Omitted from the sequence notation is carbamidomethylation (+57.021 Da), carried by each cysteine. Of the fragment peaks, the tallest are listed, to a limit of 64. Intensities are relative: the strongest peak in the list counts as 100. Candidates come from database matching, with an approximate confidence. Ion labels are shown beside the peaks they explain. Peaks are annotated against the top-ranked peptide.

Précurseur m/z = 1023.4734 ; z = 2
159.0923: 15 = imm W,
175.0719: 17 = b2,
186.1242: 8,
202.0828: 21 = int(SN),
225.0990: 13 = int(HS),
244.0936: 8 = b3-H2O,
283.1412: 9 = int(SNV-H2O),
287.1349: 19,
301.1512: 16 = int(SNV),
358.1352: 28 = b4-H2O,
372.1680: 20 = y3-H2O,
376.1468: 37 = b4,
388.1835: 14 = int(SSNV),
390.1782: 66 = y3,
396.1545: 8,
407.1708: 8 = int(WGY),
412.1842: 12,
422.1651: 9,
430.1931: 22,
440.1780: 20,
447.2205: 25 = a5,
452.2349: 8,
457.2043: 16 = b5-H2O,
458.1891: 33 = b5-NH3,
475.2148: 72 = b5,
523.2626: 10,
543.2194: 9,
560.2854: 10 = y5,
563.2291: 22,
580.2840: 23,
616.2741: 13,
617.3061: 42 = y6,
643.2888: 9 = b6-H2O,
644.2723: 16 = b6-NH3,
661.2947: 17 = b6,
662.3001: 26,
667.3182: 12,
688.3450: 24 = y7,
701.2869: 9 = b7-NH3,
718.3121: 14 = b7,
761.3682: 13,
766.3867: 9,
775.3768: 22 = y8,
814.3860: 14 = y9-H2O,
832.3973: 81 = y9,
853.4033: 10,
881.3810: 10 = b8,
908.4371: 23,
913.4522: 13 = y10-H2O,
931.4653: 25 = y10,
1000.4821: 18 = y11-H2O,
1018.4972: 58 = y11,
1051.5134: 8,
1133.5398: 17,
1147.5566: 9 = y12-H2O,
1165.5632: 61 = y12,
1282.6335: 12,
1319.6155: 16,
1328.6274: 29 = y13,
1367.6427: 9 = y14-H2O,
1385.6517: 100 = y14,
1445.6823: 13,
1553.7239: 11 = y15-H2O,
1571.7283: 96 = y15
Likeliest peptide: SSSNVWGYFSVGSAGGIHSF (confidence 0.99)
Modified residues: none; Calculated monoisotopic mass: 2044.9279 Da; Share of listed intensity explained: 77%; Bonds covered: 14 of 19; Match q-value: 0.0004; Protein: Biotin carboxylase (SMACR_09567, A0A8S8ZG96); Specificity: one end was not made by the enzyme; Residues the ladder does not order: S3-N4, G16-I17, H18-F20

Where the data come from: The sample was taken from Sordaria macrospora. Sample details: material: mycelium; medium: Sordaria Westergaard's medium with 50 nM biotin and 40 mg/L arginine; time: 4 days growth; treatment: biotin boost 10 µM, 30 min; extract: biotin affinity purification (Strep-Tactin). Digest: trypsin. Instrument used: Q Exactive HF. Fragment m/z values are singly charged equivalents where a charge could be assigned, and as recorded otherwise.